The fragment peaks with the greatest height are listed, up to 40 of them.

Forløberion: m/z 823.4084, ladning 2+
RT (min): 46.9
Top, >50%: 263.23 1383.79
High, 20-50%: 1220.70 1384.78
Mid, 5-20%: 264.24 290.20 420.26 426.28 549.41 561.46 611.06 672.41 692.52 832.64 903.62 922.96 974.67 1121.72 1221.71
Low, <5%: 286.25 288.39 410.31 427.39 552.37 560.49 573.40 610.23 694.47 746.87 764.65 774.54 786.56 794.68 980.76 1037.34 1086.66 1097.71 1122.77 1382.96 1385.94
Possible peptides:
- (+304.21)-DEPSVAAM(+15.99)VYPF 99%
Chemical formula: C68[13C]7H112N15[15N]O23S | Calculated mass: 1644.8012 Da | Precursor mass error: +0.6 ppm | Intensity explained: 77% | Bonds covered: 8 of 11 | Protein: ATP-citrate synthase (Acly, P16638) | Neutral mass: 1644.802 Da | Specificity: one end was not made by the enzyme | Order not fixed by the main ion series: P3-V5, P11-F12
Labelled peaks: 263.23 is y2, 426.28 is y3, 672.41 is y5, 1097.71 is y10, 420.26 is b1, 549.41 is b2, 832.64 is b5, 903.62 is b6, 974.67 is b7, 1121.72 is b8, 1220.70 is b9, 1383.79 is b10, 427.39 is y3 13C, 1122.77 is b8 13C, 1221.71 is b9 13C, 1384.78 is b10 13C

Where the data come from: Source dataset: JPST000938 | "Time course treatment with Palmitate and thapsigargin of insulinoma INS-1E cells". Sample species: Rattus rattus. Sample details: material: INS-1E insulinoma cells; strain: INS-1E. Protein digestion was performed with trypsin. Acquired on LTQ Orbitrap Velos with CID. Fragment masses are of low resolution, good to about 0.5 m/z.